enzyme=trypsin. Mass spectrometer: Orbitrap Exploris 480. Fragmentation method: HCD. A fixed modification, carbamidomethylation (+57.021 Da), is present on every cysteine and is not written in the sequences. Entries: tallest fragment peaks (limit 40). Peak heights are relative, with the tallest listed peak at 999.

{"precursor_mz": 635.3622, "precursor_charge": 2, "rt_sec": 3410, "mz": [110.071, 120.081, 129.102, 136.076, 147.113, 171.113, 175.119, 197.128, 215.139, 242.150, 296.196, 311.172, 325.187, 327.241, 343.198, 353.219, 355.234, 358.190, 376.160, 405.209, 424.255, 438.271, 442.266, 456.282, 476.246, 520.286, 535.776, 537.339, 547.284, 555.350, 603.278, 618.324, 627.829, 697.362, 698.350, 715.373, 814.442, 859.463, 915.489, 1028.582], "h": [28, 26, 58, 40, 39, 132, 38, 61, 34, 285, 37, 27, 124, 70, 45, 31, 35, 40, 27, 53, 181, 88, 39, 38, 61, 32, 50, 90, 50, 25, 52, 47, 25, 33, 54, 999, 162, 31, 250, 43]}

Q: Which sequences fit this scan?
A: LGALTVPAAAGNSK
Confidence: 0.99

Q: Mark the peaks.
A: 147.113 y1, 405.209 y4, 476.246 y5, 547.284 y6, 618.324 y7, 715.373 y8, 358.190 y8^2, 814.442 y9, 915.489 y10, 1028.582 y11, 171.113 b2, 242.150 b3, 355.234 b4, 456.282 b5, 555.350 b6, 129.102 y1-H2O, 697.362 y8-H2O, 698.350 y8-NH3, 438.271 b5-H2O, 537.339 b6-H2O, 327.241 a4, 197.128 internal VP, 215.139 internal LT, 311.172 internal PAAA, 343.198 internal GALT

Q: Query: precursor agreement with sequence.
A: The computed m/z is 635.3617; the error is therefore +0.8 ppm.

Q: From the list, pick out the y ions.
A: y1, y4, y5, y6, y7, y8, y9, y10 and y11.